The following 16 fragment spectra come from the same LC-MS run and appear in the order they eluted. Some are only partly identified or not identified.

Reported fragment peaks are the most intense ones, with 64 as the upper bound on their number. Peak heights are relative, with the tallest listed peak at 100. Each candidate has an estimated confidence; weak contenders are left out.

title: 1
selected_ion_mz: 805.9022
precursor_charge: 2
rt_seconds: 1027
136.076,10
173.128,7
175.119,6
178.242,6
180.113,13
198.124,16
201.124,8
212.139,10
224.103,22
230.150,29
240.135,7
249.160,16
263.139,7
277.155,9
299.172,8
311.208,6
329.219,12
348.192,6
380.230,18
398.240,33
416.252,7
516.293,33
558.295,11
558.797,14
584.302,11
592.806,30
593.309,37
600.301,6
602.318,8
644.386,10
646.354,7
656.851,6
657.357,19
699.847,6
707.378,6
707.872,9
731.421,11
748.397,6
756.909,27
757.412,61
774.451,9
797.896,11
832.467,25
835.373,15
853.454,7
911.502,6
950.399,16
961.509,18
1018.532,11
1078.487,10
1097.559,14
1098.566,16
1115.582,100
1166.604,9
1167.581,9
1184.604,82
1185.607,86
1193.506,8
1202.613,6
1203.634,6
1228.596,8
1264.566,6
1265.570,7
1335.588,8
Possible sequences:
1. VTKS[Phospho]PGETSKPRPF (prob. 0.99)
Annotated peaks:
ion	m/z
a2	173.128
b2	201.124
internal-TK-H2O	212.139
internal-TK	230.150
y2	263.139
b3-H2O	311.208
b3	329.219
b4-H3PO4	398.240
y4	516.293
y10^2	558.295
y10^2 isotope	558.797
y11-H3PO4^2	592.806
y11-H3PO4^2 isotope	593.309
internal-PGETSK	600.301
y5	644.386
y12-H3PO4^2	656.851
y13-H3PO4^2	707.378
y6	731.421
prec-H3PO4^2	756.909
y7	832.467
y8	961.509
y9	1018.532
b10-NH3	1078.487
y10-NH3	1098.566
y10	1115.582
y11-H3PO4	1184.604
y11-H3PO4 isotope	1185.607
y11-H2O	1264.566
y11-H2O isotope	1265.570

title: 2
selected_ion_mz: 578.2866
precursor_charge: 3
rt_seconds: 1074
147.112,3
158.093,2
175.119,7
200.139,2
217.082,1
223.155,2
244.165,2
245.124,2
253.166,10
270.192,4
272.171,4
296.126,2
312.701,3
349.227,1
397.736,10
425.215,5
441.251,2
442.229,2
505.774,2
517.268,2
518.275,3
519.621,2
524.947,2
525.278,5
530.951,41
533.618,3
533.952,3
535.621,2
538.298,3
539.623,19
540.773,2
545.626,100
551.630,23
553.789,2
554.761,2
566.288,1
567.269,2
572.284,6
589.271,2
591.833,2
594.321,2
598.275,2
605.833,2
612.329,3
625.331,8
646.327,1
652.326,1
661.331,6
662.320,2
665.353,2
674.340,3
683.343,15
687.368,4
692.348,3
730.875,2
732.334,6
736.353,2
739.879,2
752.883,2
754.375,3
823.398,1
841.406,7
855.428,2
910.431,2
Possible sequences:
1. LRPTRTS[Phospho]SESIYSR (prob. 0.85)
2. LRPTRT[Phospho]SSESIYSR (prob. 0.10)
Annotated peaks (top candidate):
ion	m/z
y1-NH3	158.093
y1	175.119
internal-SE	217.082
y2-NH3	245.124
b2-NH3	253.166
b2	270.192
b5^2	312.701
b7-H3PO4^2	397.736
y3	425.215
b8-H3PO4^2	441.251
b9-H3PO4^2	505.774
y4	538.298
prec-H3PO4^3	545.626
b9^2	554.761
prec-H2O^3	572.284
b10-H2O^2	589.271
b10^2	598.275
b11-H3PO4^2	605.833
y5	625.331
y12-H3PO4^2	683.343
b12-H3PO4^2	687.368
b13-H3PO4^2	730.875
y12^2	732.334
b12^2	736.353
y6	754.375
y7-H2O	823.398
y7	841.406
y8-H3PO4	910.431

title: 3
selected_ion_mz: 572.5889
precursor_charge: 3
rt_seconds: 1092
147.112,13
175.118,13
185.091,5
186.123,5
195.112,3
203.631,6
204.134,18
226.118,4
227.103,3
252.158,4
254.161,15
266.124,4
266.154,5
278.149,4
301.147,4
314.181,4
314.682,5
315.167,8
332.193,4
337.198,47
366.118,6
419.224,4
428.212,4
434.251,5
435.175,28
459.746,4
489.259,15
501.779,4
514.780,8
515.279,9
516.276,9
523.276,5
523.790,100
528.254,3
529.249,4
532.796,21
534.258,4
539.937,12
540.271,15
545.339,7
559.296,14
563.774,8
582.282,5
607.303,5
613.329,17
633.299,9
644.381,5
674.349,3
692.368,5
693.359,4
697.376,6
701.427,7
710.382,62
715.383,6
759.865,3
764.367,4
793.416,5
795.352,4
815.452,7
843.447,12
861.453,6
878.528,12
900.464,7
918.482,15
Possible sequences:
1. QTSSS[Phospho]PEGC[Carbamidomethyl]GVEIKR isolated at M+1 (prob. 0.70)
Annotated peaks:
ion	m/z
y1	175.118
y8^2	459.746
y4	545.339
y11-H3PO4^2	607.303
y6	701.427
y7-H2O	843.447
y7	861.453
y8-H2O	900.464
y8	918.482

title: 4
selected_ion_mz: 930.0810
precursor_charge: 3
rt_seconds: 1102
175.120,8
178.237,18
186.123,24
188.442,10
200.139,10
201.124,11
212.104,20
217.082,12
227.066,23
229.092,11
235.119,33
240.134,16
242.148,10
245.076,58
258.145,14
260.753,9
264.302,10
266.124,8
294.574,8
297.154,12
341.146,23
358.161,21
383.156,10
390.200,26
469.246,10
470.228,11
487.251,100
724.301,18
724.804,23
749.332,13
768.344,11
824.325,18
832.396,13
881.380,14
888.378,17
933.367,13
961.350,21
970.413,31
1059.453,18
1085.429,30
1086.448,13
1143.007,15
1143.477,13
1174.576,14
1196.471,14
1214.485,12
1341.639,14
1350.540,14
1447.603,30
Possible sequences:
1. EDLEGKNNLGAEAPHQN[Deamidated]GEC[Carbamidomethyl]HPNEK (prob. 0.90)
Annotated peaks:
ion	m/z
internal-GK	186.123
internal-PN	212.104
a2	217.082
b2-H2O	227.066
internal-NN	229.092
internal-PH	235.119
internal-LGA	242.148
b2	245.076
y2-H2O	258.145
internal-HQ	266.124
internal-PNE	341.146
b3	358.161
y3	390.200
y4-H2O	469.246
y4-NH3	470.228
y4	487.251
y12^2	724.301
y12^2 isotope	724.804
b7-H2O	768.344
y16^2	888.378
y8	970.413
y9	1085.429
y21-NH3^2	1143.007
y10-NH3	1196.471
b13	1341.639
y11	1350.540
y12	1447.603

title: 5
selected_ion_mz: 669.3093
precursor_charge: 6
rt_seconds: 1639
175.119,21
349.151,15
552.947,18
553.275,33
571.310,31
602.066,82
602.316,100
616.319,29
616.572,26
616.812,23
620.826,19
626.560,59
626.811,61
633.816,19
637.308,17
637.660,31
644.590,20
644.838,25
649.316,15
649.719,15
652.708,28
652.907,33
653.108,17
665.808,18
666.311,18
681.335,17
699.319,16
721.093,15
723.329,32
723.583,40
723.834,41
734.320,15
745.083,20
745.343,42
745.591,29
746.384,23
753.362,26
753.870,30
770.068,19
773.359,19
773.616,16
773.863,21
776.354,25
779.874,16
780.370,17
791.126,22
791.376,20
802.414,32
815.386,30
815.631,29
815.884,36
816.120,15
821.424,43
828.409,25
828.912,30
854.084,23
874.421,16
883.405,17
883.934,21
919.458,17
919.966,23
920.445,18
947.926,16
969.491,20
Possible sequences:
1. QGYQSTSPALSPTHQNSHY[Phospho]RPSPPHTSPAHQGASYR isolated at M+1 (prob. 0.15)
2. QGYQSTS[Phospho]PALSPTHQNSHYRPSPPHTSPAHQGASYR isolated at M+1 (prob. 0.15)
3. QGYQSTSPALS[Phospho]PTHQNSHYRPSPPHTSPAHQGASYR isolated at M+1 (prob. 0.10)
Annotated peaks (top candidate):
ion	m/z
y1	175.119
b3	349.151
y5	553.275
prec-NH3^6	666.311
y6	681.335
b7-H2O	734.320
y14^2	753.362
y14^2 isotope	753.870

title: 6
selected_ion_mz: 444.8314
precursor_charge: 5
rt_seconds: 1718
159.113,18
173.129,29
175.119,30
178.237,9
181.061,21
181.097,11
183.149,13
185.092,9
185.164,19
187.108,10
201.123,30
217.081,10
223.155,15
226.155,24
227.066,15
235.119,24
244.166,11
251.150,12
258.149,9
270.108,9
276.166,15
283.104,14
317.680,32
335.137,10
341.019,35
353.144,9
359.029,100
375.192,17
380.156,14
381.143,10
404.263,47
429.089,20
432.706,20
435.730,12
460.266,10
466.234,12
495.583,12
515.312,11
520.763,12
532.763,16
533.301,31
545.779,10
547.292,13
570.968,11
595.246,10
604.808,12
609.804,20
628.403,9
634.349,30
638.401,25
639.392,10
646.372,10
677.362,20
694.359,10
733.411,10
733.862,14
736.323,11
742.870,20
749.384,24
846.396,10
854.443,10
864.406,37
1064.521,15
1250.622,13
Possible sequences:
1. QDGPLPKPHSVSLN[Deamidated]DTETRK (prob. 0.90)
Annotated peaks:
ion	m/z
b2-NH3	227.066
y4-H2O^2	258.149
internal-DGP	270.108
b3-H2O	283.104
y5^2	317.680
y6^2	375.192
b4-H2O	380.156
b4-NH3	381.143
y3	404.263
y7^2	432.706
internal-PKPH	460.266
y13^3	495.583
b10-NH3^2	520.763
y9^2	532.763
y4	533.301
y5	634.349
y13-H2O^2	733.862
y13^2	742.870
y6	749.384
y7-H2O	846.396
y7	864.406
y9	1064.521
y11	1250.622

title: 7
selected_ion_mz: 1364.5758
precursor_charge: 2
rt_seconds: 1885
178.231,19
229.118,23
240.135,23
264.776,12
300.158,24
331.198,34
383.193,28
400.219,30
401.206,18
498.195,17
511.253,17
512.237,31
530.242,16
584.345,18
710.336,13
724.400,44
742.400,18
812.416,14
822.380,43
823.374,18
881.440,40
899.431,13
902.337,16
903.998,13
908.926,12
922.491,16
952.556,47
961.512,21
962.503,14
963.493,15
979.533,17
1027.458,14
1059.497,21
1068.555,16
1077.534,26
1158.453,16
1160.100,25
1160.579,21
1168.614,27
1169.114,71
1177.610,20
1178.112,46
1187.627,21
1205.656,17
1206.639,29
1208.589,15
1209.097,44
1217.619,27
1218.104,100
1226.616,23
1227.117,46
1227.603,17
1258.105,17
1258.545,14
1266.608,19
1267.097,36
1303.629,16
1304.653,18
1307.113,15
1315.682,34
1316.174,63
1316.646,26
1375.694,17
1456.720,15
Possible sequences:
1. DIATEKPGS[Phospho]PVKST[Phospho]PAS[Phospho]PVQS[Phospho]PSK (prob. 0.40)
2. DIATEKPGS[Phospho]PVKS[Phospho]TPAS[Phospho]PVQS[Phospho]PSK (prob. 0.25)
3. DIATEKPGS[Phospho]PVKS[Phospho]T[Phospho]PASPVQS[Phospho]PSK (prob. 0.10)
Annotated peaks (top candidate):
ion	m/z
b2	229.118
b3	300.158
y3	331.198
b4-H2O	383.193
y4-H3PO4	400.219
b4	401.206
y4	498.195
b5-H2O	512.237
b5	530.242
y7-H3PO4	724.400
b8	812.416
y7	822.380
b9-H3PO4	881.440
y10-H3PO4	1059.497
b12-H3PO4	1205.656
b12	1303.629

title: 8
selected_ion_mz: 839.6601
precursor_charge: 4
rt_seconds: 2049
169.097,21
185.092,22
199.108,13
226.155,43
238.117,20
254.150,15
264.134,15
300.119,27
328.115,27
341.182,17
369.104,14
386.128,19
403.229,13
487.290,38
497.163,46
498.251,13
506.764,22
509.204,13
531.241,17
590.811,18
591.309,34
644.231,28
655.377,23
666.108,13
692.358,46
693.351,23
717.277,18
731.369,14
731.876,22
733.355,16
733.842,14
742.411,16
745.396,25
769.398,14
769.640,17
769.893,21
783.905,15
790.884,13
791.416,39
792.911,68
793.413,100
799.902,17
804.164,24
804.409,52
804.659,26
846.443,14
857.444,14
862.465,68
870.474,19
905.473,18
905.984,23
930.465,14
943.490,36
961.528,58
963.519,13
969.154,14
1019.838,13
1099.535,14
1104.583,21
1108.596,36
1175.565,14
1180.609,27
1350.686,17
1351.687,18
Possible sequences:
1. T[Phospho]TPAEN[Deamidated]GVNHTASLAPKPPSQAPHSQPAPGSVK isolated at M+1 (prob. 0.40)
2. TT[Phospho]PAENGVNHTASLAPKPPSQAPHSQPAPGSVK isolated at M+2 (prob. 0.05)
3. T[Phospho]TPAENGVN[Deamidated]HTASLAPKPPSQAPHSQPAPGSVK isolated at M+1 (prob. 0.05)
Annotated peaks (top candidate):
ion	m/z
b2-H3PO4	185.092
y5	487.290
y7	655.377
y16-H2O^2	783.905
y16^2	792.911
y16^2 isotope	793.413
y9	870.474
y18^2	905.473
y11	1104.583

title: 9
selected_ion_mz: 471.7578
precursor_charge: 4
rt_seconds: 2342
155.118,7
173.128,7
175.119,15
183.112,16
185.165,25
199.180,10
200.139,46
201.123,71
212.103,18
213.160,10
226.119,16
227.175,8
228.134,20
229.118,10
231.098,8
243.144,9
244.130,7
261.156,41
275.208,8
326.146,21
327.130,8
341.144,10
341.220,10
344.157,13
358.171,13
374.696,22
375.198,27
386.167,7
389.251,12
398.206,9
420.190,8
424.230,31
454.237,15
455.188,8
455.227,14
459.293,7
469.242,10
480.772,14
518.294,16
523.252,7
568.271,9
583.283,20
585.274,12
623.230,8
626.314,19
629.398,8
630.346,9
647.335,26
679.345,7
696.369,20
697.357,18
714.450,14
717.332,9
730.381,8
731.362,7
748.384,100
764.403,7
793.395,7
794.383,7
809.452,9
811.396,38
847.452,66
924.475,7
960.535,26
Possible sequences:
1. DLKPN[Deamidated]GANILVTEENKK (prob. 0.90)
2. DLKPNGAN[Deamidated]ILVTEENKK (prob. 0.05)
Annotated peaks (top candidate):
ion	m/z
internal-LV-CO	185.165
internal-IL-CO	199.180
internal-NI-CO	200.139
a2	201.123
internal-LV	213.160
internal-IL	227.175
internal-NI	228.134
b2	229.118
internal-TE	231.098
internal-NK	243.144
y2	275.208
internal-PN[Deamidated]GA	341.144
internal-NIL	341.220
y6^2	374.696
y3	389.251
internal-KPN[Deamidated]G	398.206
y7^2	424.230
internal-PN[Deamidated]GAN	455.188
y8^2	480.772
y4	518.294
internal-PN[Deamidated]GANI	568.271
b6	626.314
y5	647.335
b7-H2O	679.345
b7	697.357
y6-NH3	731.362
y6	748.384
y14^2	764.403
b8	811.396
y7	847.452
b9	924.475
y8	960.535

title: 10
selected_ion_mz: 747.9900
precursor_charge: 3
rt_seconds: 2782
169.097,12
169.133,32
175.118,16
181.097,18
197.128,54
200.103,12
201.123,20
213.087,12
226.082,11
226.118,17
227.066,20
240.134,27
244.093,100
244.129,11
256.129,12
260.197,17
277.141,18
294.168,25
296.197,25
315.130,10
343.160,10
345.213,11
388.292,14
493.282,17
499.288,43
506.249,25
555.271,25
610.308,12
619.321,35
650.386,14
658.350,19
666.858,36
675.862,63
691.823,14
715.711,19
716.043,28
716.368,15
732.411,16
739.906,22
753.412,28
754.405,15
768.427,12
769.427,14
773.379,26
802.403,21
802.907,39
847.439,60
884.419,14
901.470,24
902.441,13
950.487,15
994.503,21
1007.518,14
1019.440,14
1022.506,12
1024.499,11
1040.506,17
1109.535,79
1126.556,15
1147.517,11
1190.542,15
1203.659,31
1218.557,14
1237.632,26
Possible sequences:
1. GPTEVDYS[Phospho]PSDIQDSSLSHK (prob. 0.35)
2. GPTEVDYSPS[Phospho]DIQDSSLSHK (prob. 0.10)
Annotated peaks (top candidate):
ion	m/z
b3	256.129
y6	658.350
y13-H3PO4^2	691.823
y7	773.379
y8-NH3	884.419

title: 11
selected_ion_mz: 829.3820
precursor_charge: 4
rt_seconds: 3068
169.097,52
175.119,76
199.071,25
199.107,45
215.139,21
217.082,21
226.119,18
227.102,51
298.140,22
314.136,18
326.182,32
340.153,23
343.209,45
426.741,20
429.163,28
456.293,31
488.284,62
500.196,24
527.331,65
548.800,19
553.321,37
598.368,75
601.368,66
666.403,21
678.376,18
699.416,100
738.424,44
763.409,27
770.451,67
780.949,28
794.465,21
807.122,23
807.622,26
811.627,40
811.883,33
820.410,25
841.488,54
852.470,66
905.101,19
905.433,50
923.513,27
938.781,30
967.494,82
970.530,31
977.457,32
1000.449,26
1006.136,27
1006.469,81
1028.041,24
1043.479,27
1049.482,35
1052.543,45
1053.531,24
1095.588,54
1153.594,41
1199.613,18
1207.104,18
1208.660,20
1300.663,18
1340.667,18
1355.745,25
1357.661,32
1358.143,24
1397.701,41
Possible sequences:
1. APESDTGDEDQDQ[Deamidated]ERDAVFLKDNHLAIER (prob. 0.75)
2. APESDTGDEDQ[Deamidated]DQERDAVFLKDNHLAIER (prob. 0.10)
Annotated peaks (top candidate):
ion	m/z
b2	169.097
y1	175.119
b3	298.140
internal-PES	314.136
y7^2	426.741
internal-PESD	429.163
y4	488.284
b5	500.196
y5	601.368
y11^2	678.376
y6	738.424
y28^4	811.627
y28^4 isotope	811.883
y7	852.470
y23^3	905.433
y8	967.494
y25^3	977.457
y26^3	1006.469
y17^2	1028.041
y27^3	1049.482
y9	1095.588
y20^2	1207.104
y10	1208.660
y11	1355.745
y23^2	1357.661

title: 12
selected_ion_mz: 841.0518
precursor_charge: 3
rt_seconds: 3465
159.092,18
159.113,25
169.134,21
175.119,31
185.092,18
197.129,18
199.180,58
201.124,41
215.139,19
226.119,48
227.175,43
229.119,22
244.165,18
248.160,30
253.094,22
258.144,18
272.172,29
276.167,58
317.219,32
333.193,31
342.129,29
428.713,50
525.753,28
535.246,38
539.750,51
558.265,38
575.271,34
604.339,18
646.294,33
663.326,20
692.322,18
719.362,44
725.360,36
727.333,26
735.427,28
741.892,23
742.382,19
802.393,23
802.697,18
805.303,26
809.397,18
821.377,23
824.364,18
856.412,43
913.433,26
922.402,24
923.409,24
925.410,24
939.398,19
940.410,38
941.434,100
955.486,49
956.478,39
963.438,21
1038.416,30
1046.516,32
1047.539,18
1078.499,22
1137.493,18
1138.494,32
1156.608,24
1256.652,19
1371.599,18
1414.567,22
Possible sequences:
1. DLQRPDSEHAFSPDSENFDWK isolated at M+1 (prob. 0.80)
Annotated peaks:
ion	m/z
imm. W	159.092
a2	201.124
b2	229.119
y2	333.193
b9^2	539.750
b10^2	575.271
b12^2	692.322
b6	725.360
y7	925.410
b8	941.434
b9	1078.499
y9	1137.493
y9 isotope	1138.494
y11	1371.599

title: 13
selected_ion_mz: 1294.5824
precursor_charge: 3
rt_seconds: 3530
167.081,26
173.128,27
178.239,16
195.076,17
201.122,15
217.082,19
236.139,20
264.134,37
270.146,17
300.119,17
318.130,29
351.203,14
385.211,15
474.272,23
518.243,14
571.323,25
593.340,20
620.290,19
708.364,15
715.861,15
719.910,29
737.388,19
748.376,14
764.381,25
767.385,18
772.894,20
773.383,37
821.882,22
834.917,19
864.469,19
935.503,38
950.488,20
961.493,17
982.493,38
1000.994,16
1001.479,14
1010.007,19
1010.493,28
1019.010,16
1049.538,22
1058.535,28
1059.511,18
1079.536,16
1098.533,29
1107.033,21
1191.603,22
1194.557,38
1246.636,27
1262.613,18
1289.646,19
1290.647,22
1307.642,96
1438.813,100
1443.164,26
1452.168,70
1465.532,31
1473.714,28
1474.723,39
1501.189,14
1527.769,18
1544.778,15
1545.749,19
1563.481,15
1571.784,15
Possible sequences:
1. VKEVHDELEDLPS[Phospho]PPPPLS[Phospho]PPPTTS[Phospho]PHKQTEDK (prob. 0.70)
2. VKEVHDELEDLPS[Phospho]PPPPLS[Phospho]PPPT[Phospho]TSPHKQTEDK (prob. 0.10)
3. VKEVHDELEDLPS[Phospho]PPPPLS[Phospho]PPPTT[Phospho]SPHKQTEDK (prob. 0.05)
Annotated peaks (top candidate):
ion	m/z
b5	593.340
y5	620.290
b6	708.364
y6	748.376
y14-H3PO4^2	772.894
y14^2	821.882
b8	950.488
y8	982.493
b9	1079.536
y20-H3PO4^2	1107.033
b10	1194.557
b11-H2O	1289.646
b11-H2O isotope	1290.647
b11	1307.642
b13-H3PO4	1473.714
b13-H3PO4 isotope	1474.723
y14-H3PO4	1544.778

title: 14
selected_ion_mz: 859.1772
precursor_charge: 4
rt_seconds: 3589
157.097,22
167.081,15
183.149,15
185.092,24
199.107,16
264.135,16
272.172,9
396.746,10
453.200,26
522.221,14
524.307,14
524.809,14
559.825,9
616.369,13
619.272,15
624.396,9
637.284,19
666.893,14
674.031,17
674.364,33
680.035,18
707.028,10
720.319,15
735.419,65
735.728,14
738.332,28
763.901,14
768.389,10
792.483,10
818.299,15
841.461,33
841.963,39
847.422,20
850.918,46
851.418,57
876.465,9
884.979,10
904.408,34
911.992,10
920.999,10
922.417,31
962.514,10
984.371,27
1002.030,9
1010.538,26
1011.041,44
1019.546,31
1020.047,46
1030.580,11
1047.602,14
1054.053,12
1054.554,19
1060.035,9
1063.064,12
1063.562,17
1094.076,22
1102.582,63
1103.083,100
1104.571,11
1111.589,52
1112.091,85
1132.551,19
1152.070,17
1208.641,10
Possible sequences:
1. TPSPPEEPSPLPSPT[Phospho]ASPN[Deamidated]HTLAPASPAPVRPR (prob. 0.90)
Annotated peaks:
ion	m/z
b2	199.107
y2	272.172
y7^2	396.746
internal-PPEE	453.200
y10^2	524.307
y10^2 isotope	524.809
y11^2	559.825
y12^2	616.369
y5	624.396
internal-PSPPEE	637.284
y13^2	666.893
b7-H2O	720.319
y14^2	735.419
b7	738.332
y7	792.483
y16^2	841.461
y16^2 isotope	841.963
y17-NH3^2	876.465
y17^2	884.979
b9-H2O	904.408
y18-NH3^2	911.992
b9	922.417
y20-H3PO4^2	1010.538
y20-H3PO4^2 isotope	1011.041
y10-NH3	1030.580
y10	1047.602
y21-H3PO4^2	1054.053
y21-H3PO4^2 isotope	1054.554
y22-H3PO4^2	1102.582
y22-H3PO4^2 isotope	1103.083
b11	1132.551

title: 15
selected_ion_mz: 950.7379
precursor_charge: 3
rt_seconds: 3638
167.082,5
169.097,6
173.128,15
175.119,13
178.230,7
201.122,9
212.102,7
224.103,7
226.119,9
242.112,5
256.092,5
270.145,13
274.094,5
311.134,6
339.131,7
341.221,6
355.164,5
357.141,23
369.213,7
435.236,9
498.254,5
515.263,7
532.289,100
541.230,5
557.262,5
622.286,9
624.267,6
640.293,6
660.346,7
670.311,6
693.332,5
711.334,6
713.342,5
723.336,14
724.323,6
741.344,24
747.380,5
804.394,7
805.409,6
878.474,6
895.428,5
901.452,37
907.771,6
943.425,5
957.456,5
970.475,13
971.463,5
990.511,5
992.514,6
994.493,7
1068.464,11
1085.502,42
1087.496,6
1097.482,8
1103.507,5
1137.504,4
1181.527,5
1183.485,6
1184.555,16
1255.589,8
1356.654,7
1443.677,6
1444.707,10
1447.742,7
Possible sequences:
1. TVS[Phospho]VEGDAPGSDLSTAVDS[Phospho]PGSQPPYR isolated at M+1 (prob. 0.70)
2. TVSVEGDAPGS[Phospho]DLSTAVDS[Phospho]PGSQPPYR isolated at M+1 (prob. 0.15)
3. T[Phospho]VSVEGDAPGSDLSTAVDS[Phospho]PGSQPPYR isolated at M+1 (prob. 0.05)
Annotated peaks (top candidate):
ion	m/z
internal-AP	169.097
a2	173.128
y1	175.119
b2	201.122
internal-PGS-H2O	224.103
internal-QP	226.119
internal-PGS	242.112
b3-H3PO4	270.145
internal-PGSD	357.141
b4-H3PO4	369.213
y3	435.236
b5-H3PO4	498.254
y4-NH3	515.263
y4	532.289
y5	660.346
b7-H3PO4	670.311
b8-H3PO4	741.344
y6	747.380
y7	804.394
b10-H3PO4	895.428
y8	901.452
y9-H3PO4	970.475
y9	1068.464
y10-H3PO4	1085.502
b12-H3PO4	1097.482
y10	1183.485
y11-H3PO4	1184.555
y12-H3PO4	1255.589
y13-H3PO4	1356.654
y14-H3PO4	1443.677

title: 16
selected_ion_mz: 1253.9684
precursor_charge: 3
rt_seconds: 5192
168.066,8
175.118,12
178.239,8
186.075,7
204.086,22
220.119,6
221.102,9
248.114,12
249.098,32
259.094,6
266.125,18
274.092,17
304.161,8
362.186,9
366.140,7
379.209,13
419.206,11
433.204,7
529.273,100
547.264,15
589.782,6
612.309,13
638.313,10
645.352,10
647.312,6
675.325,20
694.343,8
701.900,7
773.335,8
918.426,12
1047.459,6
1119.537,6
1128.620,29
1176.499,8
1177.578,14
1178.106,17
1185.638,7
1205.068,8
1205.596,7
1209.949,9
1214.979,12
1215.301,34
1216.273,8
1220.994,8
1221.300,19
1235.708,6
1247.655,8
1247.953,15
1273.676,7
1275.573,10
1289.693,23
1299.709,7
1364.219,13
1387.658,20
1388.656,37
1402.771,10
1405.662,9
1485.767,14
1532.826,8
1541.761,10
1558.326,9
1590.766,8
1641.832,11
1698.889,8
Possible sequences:
1. QHLGQQGADEEVIPVTQ[Deamidated]ETVVLPIPVRDT[Phospho]PQER (prob. 0.70)
2. QHLGQQGADEEVIPVTQETVVLPIPVRDT[Phospho]PQER isolated at M+1 (prob. 0.20)
Annotated peaks (top candidate):
ion	m/z
y1	175.118
b2-H2O	248.114
b2-NH3	249.098
internal-EE	259.094
b2	266.125
y2	304.161
b3-NH3	362.186
b3	379.209
b4-NH3	419.206
y4	529.273
b5-NH3	547.264
y5-H3PO4	612.309
y11-H3PO4^2	645.352
b6-NH3	675.325
y11^2	694.343
y12-H3PO4^2	701.900
b10-NH3	1047.459
b11-NH3	1176.499
y20^2	1178.106
y21-H3PO4^2	1185.638
prec-H3PO4^3	1221.300
prec-H2O^3	1247.953
b12-NH3	1275.573
y11-H3PO4	1289.693
y23-H3PO4^2	1299.709
y24-H3PO4^2	1364.219
y11	1387.658
b13-NH3	1388.656
y12-H3PO4	1402.771
b13	1405.662
y27-H3PO4^2	1485.767
y14	1698.889

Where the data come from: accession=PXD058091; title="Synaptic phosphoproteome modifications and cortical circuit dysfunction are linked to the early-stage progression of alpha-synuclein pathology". Sampled organism(s): Mus musculus. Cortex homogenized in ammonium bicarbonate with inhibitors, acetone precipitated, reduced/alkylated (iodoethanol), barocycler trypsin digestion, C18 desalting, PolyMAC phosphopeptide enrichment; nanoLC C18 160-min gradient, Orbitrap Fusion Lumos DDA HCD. Sample details: strain: C57; material: sensorimotor cortex homogenate; treatment: alpha-synuclein preformed fibrils; time: 3 months post-injection; extract: phosphopeptide enrichment (PolyMAC). Proteins were subjected to digestion with trypsin. Fragment spectra were generated by HCD and measured on Orbitrap Fusion Lumos.